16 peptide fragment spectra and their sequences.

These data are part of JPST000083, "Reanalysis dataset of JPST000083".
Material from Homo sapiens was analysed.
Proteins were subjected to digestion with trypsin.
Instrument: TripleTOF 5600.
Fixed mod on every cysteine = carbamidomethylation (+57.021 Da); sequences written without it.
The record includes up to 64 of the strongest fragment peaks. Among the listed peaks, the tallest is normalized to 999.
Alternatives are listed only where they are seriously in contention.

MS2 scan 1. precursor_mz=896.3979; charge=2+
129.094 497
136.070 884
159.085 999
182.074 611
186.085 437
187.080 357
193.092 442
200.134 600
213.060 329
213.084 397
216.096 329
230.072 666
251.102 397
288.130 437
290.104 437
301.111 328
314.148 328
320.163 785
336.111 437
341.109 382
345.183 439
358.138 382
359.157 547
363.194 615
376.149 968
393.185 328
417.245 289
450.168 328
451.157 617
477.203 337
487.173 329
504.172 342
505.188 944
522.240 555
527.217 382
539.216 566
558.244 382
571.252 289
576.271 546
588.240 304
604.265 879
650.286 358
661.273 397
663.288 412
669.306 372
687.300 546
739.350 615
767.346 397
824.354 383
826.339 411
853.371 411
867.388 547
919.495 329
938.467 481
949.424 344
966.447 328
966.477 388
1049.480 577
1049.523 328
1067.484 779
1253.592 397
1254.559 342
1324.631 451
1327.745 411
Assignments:
y4-H2O	450.168
y5	539.216
y7	826.339
b7	867.388
a8	938.467
b8-NH3	949.424
b8	966.447
b9-H2O	1049.480
b9	1067.484
b10	1253.592
b11	1324.631
First choice: AKYPDYEVTWANDGY
Probability: 0.90
Measured neutral mass: 1790.781 Da
Stretches of unproven order: A1-E7, N12-Y15

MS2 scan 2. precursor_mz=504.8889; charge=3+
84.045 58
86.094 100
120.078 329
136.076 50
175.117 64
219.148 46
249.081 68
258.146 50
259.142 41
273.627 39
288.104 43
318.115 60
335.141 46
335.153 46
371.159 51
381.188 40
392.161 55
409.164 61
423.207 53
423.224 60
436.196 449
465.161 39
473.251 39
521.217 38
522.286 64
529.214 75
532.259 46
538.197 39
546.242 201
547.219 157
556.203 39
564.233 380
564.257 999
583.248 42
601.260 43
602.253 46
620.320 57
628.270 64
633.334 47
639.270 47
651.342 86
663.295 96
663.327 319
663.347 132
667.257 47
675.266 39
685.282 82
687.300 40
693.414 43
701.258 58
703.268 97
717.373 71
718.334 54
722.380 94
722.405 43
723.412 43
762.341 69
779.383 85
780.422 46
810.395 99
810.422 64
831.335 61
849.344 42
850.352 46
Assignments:
imm. Q-NH3	84.045
imm. F	120.078
imm. Y	136.076
y1	175.117
y4-H2O²⁺	273.627
y2	335.153
y3	436.196
b5-H2O	538.197
y4-H2O	546.242
y4-NH3	547.219
b5	556.203
y4	564.257
y5	663.327
b6	703.268
y6	810.395
b7	850.352
First choice: M[Oxidation]SSYAFFVQTCR
Probability: 0.99
Measured neutral mass: 1511.645 Da
Stretches of unproven order: M1-A5

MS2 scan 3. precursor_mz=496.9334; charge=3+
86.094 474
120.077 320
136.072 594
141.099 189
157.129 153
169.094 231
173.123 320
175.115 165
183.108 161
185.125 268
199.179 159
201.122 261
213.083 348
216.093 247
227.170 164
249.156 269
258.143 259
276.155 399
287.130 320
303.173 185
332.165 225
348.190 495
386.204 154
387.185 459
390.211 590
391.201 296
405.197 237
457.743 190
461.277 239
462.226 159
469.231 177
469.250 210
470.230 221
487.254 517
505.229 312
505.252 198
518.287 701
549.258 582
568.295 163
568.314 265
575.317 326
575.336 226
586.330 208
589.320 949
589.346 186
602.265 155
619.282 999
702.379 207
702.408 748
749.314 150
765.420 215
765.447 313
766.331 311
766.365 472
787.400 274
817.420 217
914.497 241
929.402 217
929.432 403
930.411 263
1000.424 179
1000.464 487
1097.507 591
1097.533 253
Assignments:
imm. L/I	86.094
y2-H2O	258.143
y2	276.155
b3	348.190
y3-H2O	387.185
y3	405.197
y8²⁺	457.743
b4	461.277
y4	518.287
b5	575.317
y5	589.320
y6	702.408
b7	787.400
y7	817.420
y8	914.497
First choice: LAYINPDLALEEK
Probability: 0.99
Measured neutral mass: 1487.778 Da
Stretches of unproven order: L1-Y3, E12-K13

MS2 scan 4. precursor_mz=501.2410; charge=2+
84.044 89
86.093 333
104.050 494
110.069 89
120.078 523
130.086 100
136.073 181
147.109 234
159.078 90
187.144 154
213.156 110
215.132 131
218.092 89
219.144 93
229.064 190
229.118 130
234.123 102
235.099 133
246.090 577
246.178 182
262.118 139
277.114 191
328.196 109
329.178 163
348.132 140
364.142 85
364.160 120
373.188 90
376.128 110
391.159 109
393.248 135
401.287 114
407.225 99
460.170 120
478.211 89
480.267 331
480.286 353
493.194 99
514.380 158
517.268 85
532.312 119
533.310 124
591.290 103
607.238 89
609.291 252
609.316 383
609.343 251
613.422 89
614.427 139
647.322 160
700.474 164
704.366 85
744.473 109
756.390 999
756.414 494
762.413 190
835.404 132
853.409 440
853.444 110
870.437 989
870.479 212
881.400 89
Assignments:
imm. E-H2O	84.044
imm. M	104.050
imm. F	120.078
y1-NH3	130.086
a2	218.092
b2-NH3	229.064
int NF-CO	234.123
b2	246.090
y2	246.178
int NF	262.118
b3-NH3	376.128
int NFE	391.159
y3	393.248
y4	480.286
y5	609.316
y6	756.390
y7-NH3	853.409
y7	870.437
First choice: MNFESFVK
Probability: 0.99
Measured neutral mass: 1000.467 Da
Stretches of unproven order: V7-K8

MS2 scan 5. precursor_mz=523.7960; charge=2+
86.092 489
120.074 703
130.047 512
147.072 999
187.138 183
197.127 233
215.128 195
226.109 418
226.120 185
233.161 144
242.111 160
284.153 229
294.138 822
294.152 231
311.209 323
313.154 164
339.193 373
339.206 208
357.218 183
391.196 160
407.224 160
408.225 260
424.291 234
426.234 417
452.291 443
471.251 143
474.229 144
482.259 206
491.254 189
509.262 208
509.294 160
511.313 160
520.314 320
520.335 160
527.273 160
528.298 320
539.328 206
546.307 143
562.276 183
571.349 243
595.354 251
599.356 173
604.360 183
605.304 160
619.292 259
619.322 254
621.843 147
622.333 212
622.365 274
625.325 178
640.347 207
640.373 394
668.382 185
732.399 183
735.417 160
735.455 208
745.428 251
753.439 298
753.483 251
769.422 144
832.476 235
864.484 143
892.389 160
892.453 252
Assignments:
y1-NH3	130.047
b2-H2O	197.127
y2	294.138
y3	407.224
b6-H2O	509.262
y4	520.314
b6	527.273
b7-H2O	622.365
b7	640.373
y7	745.428
b8	753.439
First choice: LTSPGALLFQ
Probability: 0.90
Measured neutral mass: 1045.577 Da
Stretches of unproven order: L1-S3, P4-A6, F9-Q10

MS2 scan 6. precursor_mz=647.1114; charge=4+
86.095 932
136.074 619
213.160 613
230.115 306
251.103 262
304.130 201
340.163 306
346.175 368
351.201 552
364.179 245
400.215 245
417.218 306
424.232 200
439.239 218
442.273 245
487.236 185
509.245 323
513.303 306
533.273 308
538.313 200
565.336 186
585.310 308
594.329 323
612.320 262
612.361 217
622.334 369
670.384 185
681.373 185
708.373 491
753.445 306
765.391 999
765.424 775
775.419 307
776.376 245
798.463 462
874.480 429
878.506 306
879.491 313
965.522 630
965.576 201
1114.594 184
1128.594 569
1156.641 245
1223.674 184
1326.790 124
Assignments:
imm. L/I	86.095
imm. Y	136.074
b2	213.160
int TGA	230.115
int YS	251.103
y7-NH3²⁺	346.175
y3	351.201
y6	594.329
y12-H2O²⁺	612.320
b7	612.361
y7	708.373
y8	765.391
y10	965.522
y23-H2O²⁺	1128.594
First choice: VLVTGAAGQIAYSLLYSIGNGSVFGK
Probability: 0.90
Measured neutral mass: 2584.416 Da
Stretches of unproven order: V1-L2, V3-A7, G8-Y16, S17-I18, G21-V23, F24-K26

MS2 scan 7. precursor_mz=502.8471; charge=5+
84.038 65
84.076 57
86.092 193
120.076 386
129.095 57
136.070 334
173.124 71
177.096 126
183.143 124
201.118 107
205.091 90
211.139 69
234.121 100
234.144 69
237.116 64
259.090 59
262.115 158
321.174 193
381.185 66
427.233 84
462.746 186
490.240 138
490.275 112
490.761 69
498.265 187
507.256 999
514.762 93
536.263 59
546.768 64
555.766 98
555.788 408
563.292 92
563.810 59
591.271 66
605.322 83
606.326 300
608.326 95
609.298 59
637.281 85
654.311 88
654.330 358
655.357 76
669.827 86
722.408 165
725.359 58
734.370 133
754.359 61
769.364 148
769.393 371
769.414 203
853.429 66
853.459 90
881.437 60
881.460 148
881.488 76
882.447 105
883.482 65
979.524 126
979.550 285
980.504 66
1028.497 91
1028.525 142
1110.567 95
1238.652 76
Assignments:
a3	234.121
b3	262.115
y7²⁺	427.233
y8²⁺	462.746
b5-H2O	490.240
y9²⁺	498.265
y10-H2O²⁺	546.768
y10²⁺	555.788
y11²⁺	605.322
b6	609.298
y12²⁺	669.827
y6	722.408
y13-H2O²⁺	725.359
y13²⁺	734.370
b7-H2O	754.359
y21³⁺	769.393
y7	853.459
y10	1110.567
First choice: GFGFVTYATVEEVDAAMNARPHK
Probability: 0.90
Measured neutral mass: 2509.199 Da
Stretches of unproven order: G1-F2, F4-T6, Y7-V10, N18-K23

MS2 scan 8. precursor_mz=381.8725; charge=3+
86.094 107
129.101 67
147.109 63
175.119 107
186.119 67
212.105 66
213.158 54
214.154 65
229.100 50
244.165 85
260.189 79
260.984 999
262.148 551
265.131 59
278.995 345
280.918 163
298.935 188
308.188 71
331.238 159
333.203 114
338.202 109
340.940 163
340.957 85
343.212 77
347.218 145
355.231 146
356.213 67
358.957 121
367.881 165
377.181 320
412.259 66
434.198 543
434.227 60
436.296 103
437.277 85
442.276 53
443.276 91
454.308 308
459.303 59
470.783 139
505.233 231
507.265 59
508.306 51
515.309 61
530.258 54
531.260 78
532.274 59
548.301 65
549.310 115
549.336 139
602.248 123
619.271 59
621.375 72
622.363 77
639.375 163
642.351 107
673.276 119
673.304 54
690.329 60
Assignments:
imm. L/I	86.094
y1	175.119
int IV	213.158
a2	214.154
y2	262.148
b3-NH3	338.202
b3	355.231
y3	377.181
y4	434.198
b4-H2O	436.296
b4-NH3	437.277
b4	454.308
y5	505.233
b5-NH3	508.306
y6-NH3	602.248
y6	619.271
b6-H2O	621.375
b6-NH3	622.363
b6	639.375
y7	690.329
First choice: QLIVANAGDSR
Probability: 0.99
Measured neutral mass: 1142.596 Da
Stretches of unproven order: Q1-I3

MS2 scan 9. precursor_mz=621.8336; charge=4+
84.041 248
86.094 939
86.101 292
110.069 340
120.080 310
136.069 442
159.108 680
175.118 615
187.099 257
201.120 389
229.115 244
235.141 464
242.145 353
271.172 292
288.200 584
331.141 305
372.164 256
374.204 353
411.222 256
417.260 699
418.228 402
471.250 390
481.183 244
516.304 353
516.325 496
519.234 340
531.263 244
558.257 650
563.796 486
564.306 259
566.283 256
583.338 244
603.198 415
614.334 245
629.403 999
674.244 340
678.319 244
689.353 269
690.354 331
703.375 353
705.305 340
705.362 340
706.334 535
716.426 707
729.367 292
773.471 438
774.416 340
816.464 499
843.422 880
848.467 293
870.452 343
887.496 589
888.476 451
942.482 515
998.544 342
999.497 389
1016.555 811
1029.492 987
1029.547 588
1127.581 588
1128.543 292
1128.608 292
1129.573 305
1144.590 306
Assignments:
imm. L/I	86.094
imm. H	110.069
imm. F	120.080
y1	175.118
y2-NH3	271.172
y2	288.200
int YAH	372.164
y4	516.304
int YAHF	519.234
b5	558.257
y10-H2O²⁺	563.796
b11²⁺	614.334
y5	629.403
y6	716.426
y8-NH3	870.452
y8	887.496
y9-H2O	998.544
y9-NH3	999.497
y9	1016.555
y10-NH3	1127.581
y10	1144.590
First choice: SVYAHFPINVVIQENGSLVEIR
Probability: 0.90
Measured neutral mass: 2483.305 Da
Stretches of unproven order: S1-H5, F6-V11, N15-G16, V19-E20

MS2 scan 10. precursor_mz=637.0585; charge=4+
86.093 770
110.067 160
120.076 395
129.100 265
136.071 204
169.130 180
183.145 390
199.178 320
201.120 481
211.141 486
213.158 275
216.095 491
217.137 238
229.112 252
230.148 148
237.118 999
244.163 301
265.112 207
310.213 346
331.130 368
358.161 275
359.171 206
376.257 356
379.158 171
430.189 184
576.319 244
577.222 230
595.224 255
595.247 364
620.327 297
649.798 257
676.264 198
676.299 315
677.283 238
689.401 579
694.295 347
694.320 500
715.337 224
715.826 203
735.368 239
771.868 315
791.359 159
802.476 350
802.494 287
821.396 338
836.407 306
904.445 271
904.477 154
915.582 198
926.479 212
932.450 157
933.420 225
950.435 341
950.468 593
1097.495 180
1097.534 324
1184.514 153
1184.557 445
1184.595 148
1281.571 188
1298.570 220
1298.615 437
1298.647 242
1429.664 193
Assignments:
imm. L/I	86.093
int VPL	310.213
y6-H2O²⁺	359.171
y3	376.257
b3	379.158
b5-H2O	577.222
b5	595.247
y5	620.327
y11²⁺	649.798
b6-H2O	676.299
b6-NH3	677.283
b6	694.295
y13²⁺	771.868
b7	791.359
y14²⁺	821.396
y7	836.407
b8	904.445
y16²⁺	926.479
y8-H2O	932.450
y8-NH3	933.420
y8	950.435
y9	1097.495
y10	1184.557
y11-NH3	1281.571
y11	1298.570
First choice: TYNTDVPLVLMNSFNTDEDTKK
Probability: 0.99
Measured neutral mass: 2544.205 Da
Stretches of unproven order: T1-N3, T4-D5, L10-M11, T16-D17, E18-D19, T20-K22

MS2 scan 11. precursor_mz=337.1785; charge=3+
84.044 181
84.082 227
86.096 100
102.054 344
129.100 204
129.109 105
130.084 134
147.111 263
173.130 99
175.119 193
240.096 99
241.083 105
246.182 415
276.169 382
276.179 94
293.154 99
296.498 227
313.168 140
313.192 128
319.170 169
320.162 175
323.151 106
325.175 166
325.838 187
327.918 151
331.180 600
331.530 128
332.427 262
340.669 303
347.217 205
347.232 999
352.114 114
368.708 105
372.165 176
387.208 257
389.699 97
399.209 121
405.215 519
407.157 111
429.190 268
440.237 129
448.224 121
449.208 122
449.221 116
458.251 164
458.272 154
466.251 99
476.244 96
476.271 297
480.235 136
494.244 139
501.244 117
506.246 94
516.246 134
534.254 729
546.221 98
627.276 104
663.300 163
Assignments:
imm. E-H2O	84.044
imm. K-NH3	84.082
imm. E	102.054
y1-NH3	130.084
y1	147.111
y2	246.182
b2	276.169
b5-H2O²⁺	323.151
parent-H2O³⁺	331.180
y3	347.232
b3-H2O	387.208
b3	405.215
y4	476.271
b4-H2O	516.246
b4	534.254
b5	663.300
First choice: KFEEETVK
Probability: 0.99
Measured neutral mass: 1008.514 Da
Stretches of unproven order: K1-F2

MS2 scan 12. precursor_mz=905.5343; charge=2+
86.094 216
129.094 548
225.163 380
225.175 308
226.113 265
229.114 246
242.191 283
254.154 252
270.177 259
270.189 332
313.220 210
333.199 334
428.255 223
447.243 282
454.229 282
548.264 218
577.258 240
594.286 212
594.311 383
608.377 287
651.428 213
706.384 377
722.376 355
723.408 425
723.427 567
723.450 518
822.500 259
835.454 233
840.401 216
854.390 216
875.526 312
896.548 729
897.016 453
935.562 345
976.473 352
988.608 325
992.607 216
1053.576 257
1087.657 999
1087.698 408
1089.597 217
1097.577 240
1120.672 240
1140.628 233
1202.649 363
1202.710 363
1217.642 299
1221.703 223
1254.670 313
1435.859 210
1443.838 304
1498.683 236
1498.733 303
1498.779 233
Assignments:
imm. L/I	86.094
b2	270.189
int PGAID	454.229
b6	608.377
b7-NH3	706.384
b7	723.408
parent-NH3²⁺	897.016
b9	935.562
b10	992.607
y10	1087.657
b12	1221.703
y14	1443.838
First choice: RLPGAIDVIGQTITISR
Probability: 0.90
Measured neutral mass: 1809.054 Da
Stretches of unproven order: R1-L2, G4-I6, V8-I9, Q11-T12, I13-R17

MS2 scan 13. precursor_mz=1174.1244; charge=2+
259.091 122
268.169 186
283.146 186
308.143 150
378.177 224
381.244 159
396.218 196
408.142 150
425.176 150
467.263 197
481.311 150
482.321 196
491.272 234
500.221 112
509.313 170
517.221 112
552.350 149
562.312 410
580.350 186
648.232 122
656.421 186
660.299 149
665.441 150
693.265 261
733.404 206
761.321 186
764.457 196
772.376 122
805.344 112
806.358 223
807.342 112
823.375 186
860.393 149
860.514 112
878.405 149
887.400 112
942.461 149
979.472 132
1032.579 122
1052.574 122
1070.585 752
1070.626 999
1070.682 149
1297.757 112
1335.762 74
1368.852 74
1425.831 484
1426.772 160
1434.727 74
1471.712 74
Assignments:
y3	378.177
b3	425.176
y4	491.272
int PLGAGI	509.313
y5	562.312
b7-NH3	693.265
b8-NH3	806.358
b8	823.375
b10	979.472
y11	1070.585
First choice: NFYGGNGIVGAQVPLGAGIALACK
Probability: 0.90
Measured neutral mass: 2346.234 Da
Stretches of unproven order: N1-Y3, G4-I8, V9-G10, A11-V13, P14-I19, A22-K24

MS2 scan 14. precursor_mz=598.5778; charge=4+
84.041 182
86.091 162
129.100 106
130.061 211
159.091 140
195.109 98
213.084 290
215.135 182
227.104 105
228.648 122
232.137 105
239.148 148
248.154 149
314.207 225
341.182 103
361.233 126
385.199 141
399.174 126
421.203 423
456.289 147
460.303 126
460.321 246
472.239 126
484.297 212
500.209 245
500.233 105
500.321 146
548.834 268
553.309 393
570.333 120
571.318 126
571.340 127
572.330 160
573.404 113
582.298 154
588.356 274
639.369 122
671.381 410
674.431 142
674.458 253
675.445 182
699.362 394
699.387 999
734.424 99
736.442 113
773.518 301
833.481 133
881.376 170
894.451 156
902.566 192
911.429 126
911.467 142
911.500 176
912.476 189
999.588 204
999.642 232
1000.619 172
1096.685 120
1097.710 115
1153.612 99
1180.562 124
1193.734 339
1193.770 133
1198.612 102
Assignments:
imm. W	159.091
b2-NH3	239.148
b6-H2O²⁺	341.182
int PDW	399.174
y4	460.321
b4	484.297
y9²⁺	500.321
y10²⁺	548.834
b5-H2O	553.309
b5	571.318
y5	573.404
y11-H2O²⁺	588.356
y12-NH3²⁺	639.369
y6	674.458
b6	699.387
y7	773.518
b8-NH3	894.451
y8	902.566
b8	911.467
y10	1096.685
b10-H2O	1180.562
y11	1193.734
b10	1198.612
First choice: VREVSQPDWTPPPEVTLVLTK
Probability: 0.99
Measured neutral mass: 2390.282 Da
Stretches of unproven order: V1-V4, P7-D8, W9-T10, V18-K21

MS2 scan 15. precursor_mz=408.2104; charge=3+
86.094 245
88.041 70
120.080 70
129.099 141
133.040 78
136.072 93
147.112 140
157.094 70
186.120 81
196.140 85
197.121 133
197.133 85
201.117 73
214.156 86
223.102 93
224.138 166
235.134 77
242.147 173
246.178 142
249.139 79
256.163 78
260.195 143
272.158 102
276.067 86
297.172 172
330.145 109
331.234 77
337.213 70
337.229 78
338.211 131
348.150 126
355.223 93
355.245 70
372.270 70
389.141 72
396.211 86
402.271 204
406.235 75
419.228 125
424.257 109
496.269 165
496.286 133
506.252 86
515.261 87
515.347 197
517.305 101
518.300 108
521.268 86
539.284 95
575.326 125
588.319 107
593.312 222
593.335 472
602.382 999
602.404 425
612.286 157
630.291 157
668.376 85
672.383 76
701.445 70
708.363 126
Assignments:
imm. L/I	86.094
y1	147.112
a2	214.156
b2-H2O	224.138
b2	242.147
y2	246.178
y5²⁺	297.172
b3-H2O	337.229
b3-NH3	338.211
y4	496.269
b4	515.261
y5-H2O	575.326
y5	593.335
b5-H2O	612.286
b5	630.291
y6	708.363
First choice: QLICDPSYVK
Probability: 0.99
Measured neutral mass: 1221.609 Da
Stretches of unproven order: Q1-L2, I3-C4, S7-Y8

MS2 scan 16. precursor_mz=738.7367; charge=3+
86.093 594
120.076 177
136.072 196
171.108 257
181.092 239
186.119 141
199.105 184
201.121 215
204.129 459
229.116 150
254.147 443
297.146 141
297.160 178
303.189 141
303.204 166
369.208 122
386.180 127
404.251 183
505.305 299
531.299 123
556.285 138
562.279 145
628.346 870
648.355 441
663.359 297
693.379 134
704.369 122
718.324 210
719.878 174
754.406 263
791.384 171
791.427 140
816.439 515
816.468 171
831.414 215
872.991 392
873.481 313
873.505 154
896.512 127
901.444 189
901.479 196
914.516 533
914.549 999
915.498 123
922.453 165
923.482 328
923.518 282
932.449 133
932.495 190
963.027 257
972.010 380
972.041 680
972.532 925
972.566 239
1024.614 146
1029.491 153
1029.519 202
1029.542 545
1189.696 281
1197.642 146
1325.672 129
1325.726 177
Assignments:
imm. L/I	86.093
b3-H2O	254.147
y3	303.204
b4	369.208
y4	404.251
y5	505.305
y15²⁺	816.439
y9-H2O	896.512
y9	914.516
y17²⁺	923.482
y18-H2O²⁺	963.027
y18²⁺	972.010
First choice: ASLPTLGFTHFQPAQLTTVGK
Probability: 0.90
Measured neutral mass: 2213.188 Da
Stretches of unproven order: A1-L3, T5-L6, G7-Q12, P13-L16, V19-K21